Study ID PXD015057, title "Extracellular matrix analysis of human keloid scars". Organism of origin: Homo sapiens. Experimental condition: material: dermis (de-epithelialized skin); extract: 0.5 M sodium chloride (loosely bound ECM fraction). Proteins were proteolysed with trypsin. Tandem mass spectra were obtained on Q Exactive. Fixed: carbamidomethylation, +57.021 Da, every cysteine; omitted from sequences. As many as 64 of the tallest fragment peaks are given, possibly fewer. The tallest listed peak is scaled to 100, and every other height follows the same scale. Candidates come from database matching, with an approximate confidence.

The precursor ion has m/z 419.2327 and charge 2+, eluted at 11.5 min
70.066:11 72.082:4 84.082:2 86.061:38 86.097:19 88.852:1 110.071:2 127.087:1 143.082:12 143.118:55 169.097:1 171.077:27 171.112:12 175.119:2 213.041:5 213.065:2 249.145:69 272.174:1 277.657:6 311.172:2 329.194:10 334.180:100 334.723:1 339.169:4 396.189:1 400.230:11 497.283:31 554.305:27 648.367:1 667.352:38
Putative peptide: IGYKNSR
ID confidence: tentative
Peak assignments: 175.119 is y1, 667.352 is y5, 171.112 is b2, 334.180 is b3, 143.118 is a2, 84.082 is K-NH3 immonium, 86.097 is L/I immonium